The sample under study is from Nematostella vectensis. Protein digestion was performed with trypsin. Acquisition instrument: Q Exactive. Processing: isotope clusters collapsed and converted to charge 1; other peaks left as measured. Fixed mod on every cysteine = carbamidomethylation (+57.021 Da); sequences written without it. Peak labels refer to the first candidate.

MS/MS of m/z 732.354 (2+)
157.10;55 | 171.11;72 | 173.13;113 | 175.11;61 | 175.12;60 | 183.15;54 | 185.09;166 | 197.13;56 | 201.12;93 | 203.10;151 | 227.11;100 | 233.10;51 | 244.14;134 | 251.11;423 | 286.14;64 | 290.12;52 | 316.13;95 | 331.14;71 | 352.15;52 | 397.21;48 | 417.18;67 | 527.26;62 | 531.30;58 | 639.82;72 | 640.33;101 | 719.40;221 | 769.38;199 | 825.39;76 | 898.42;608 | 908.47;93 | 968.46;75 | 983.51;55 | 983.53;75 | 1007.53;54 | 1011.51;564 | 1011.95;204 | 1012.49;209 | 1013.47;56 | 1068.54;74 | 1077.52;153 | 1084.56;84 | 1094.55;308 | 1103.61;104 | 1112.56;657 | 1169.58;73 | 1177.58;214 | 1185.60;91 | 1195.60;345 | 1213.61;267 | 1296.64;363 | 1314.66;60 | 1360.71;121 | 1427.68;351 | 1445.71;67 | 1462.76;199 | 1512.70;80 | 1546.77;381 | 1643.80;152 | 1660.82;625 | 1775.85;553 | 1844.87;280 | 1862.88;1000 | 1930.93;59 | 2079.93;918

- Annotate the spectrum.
  251.11: y2, 352.15: y3, 244.14: b2, 527.26: b5, 769.38: b7, 898.42: b8, 1011.51: b9, 1112.56: b10, 1213.61: b11, 1314.66: b12, 233.10: y2-H2O, 227.11: b2-NH3, 1094.55: b10-H2O, 1195.60: b11-H2O, 1296.64: b12-H2O, 983.51: a9, 1084.56: a10, 1185.60: a11, 397.21: PGEL internal

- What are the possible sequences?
  SRPGELEELTTTM
Confidence in the match: very strong, 99%

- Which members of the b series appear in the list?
  b2, b5, b7, b8, b9, b10, b11 and b12.

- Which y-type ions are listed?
  y2 and y3.

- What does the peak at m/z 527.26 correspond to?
  mz=527.26; ion=b5; description=the first 5 residues (SRPGE), charge 1+

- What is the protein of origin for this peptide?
  FERM domain-containing protein (NEMVEDRAFT_v1g21807, A7SJJ3), residues 225 to 237.